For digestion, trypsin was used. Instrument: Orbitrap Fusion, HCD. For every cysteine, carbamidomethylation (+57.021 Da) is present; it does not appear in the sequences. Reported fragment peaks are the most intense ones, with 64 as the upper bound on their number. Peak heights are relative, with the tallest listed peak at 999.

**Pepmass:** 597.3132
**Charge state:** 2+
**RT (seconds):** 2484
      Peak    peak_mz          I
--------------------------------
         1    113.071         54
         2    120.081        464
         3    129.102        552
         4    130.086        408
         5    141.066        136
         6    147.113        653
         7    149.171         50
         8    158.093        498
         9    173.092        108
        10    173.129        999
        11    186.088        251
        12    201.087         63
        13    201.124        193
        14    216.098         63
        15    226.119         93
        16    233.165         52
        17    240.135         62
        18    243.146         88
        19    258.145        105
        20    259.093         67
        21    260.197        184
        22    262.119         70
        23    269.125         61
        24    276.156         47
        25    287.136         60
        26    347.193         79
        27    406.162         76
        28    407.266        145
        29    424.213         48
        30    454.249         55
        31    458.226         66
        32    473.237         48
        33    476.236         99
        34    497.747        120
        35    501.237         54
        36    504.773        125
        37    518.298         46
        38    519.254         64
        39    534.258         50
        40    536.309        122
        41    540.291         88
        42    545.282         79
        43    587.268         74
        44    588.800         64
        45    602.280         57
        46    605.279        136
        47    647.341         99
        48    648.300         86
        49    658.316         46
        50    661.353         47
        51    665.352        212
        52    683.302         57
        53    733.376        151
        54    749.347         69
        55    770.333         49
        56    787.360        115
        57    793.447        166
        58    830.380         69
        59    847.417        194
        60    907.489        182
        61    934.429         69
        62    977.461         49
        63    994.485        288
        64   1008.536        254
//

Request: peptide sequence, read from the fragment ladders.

In neutral form, the 2+ precursor at m/z 597.3132 has a mass of 1192.612 Da.

y ladder, starting at 19.018 for water plus a proton, read from the C-terminus:
y1 147.113: +128.095 = K
y2 260.197: +113.084 = L/I
y3 407.266: +147.069 = F
y4 536.309: +129.043 = E
y5 665.352: +129.043 = E
y6 793.447: +128.095 = K
y7 907.489: +114.042 = N
y8 1008.536: +101.047 = T
The gap from the last y ion to the whole peptide (MH+) is 185.08, which corresponds to a gap, perhaps A + N, or G + Q

Reading the b ions from the N-terminus, with a proton (1.007) as the start:
b2 186.088: +185.081 = a gap, perhaps A + N, or G + Q
b3 287.136: +101.048 = T
b ion 658.316: +371.180 = unidentified residues
b ion 787.360: +129.044 = E
b ion 934.429: +147.069 = F
Mass difference, last b ion to MH+ minus H2O: 241.18 = a gap, perhaps K + L/I

Result: [185.081]TNKEEFLK, incomplete where a mass is shown. Each L may be isoleucine.

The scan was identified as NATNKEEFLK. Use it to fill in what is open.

NA weighs 185.080, for the gap of 185.081.
The peptide's calculated mass is 1192.609 Da.

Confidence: 0.99
Fragment ions: 120.081 -> immonium F, 129.102 -> y1-H2O, 130.086 -> y1-NH3, 147.113 -> y1, 158.093 -> a2, 173.092 -> int(AT), 186.088 -> b2, 216.098 -> int(TN), 240.135 -> int(KE-H2O), 243.146 -> int(NK), 258.145 -> int(KE), 259.093 -> int(EE), 260.197 -> y2, 269.125 -> b3-H2O, 287.136 -> b3, 406.162 -> int(EEF), 407.266 -> y3, 454.249 -> y7^2, 473.237 -> int(TNKE), 504.773 -> y8^2, 518.298 -> y4-H2O, 534.258 -> int(KEEF), 536.309 -> y4, 540.291 -> y9^2, 588.800 -> parent-NH3^2, 647.341 -> y5-H2O, 658.316 -> b6, 665.352 -> y5, 770.333 -> b7-NH3, 787.360 -> b7, 793.447 -> y6, 907.489 -> y7, 934.429 -> b8, 1008.536 -> y8